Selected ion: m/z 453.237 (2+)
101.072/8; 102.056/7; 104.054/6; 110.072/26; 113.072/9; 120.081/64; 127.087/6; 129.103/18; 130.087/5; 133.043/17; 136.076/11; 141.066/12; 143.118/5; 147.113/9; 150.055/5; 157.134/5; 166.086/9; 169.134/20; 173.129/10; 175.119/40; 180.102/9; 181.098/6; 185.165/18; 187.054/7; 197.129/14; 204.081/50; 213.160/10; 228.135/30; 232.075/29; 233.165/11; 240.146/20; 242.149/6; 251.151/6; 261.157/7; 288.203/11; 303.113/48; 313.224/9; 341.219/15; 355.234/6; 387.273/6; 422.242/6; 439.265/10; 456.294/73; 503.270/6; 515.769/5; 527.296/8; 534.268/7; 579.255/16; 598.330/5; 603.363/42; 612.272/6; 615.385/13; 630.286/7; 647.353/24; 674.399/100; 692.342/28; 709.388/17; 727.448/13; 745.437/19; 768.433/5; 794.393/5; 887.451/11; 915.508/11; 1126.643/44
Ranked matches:
- C[Carbamidomethyl]AAFPALR: near certain, 99%
Intensity explained: 46%
Bonds covered: 6 of 7
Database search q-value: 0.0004
Order not shown by the fragments: P5-A6
What each peak is: 674.399 y6 | 456.294 y4 | 120.081 imm. F | 204.081 a2 | 303.113 b3 | 603.363 y5 | 175.119 y1 | 232.075 b2 | 745.437 y7 | 133.043 a1 | 288.203 y2 | 439.265 y4-NH3

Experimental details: Material from Enterobacter cloacae was analysed. Recorded for this sample: strain: ATCC 23355; material: cell lysate; extract: streptavidin enrichment of click-labelled proteins. Protein digestion was performed with trypsin. Tandem mass spectra were obtained on Q Exactive Plus. Charge deconvolution was applied to those fragments whose charge was readable.